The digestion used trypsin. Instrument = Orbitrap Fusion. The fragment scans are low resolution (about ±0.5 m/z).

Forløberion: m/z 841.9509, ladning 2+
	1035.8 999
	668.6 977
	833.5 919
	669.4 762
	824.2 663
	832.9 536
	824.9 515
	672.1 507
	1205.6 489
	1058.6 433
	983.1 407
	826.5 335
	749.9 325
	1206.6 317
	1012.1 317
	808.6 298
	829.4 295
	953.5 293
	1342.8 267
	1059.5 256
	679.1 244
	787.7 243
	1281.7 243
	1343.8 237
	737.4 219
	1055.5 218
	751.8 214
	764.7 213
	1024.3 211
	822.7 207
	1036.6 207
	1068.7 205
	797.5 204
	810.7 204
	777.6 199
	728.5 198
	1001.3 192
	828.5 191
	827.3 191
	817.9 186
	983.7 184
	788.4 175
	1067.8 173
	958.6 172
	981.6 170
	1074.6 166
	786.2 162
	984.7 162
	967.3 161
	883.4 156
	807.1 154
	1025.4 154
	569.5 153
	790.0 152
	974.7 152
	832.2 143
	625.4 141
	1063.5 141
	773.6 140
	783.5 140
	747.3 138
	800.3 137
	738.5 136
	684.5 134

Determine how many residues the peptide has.
A total of 15 residues.

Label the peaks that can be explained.
625.4  b5
672.1  y12++
728.5  y13++
783.5  b7
787.7  y7
832.9  parent-H2O++
1058.6  y10
1059.5  y10 isotope
1205.6  y11
1206.6  y11 isotope
1342.8  y12
1343.8  y12 isotope

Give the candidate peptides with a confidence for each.
NIIHFGTLANQAVER [confident]

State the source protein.
V-type proton ATPase catalytic subunit A (KP509_37G042600, A0A8T2Q8K7), residues 546 to 560.

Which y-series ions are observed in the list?
y7, y10, y11, y12 and y13.

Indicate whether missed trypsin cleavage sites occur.
Missed sites: 0.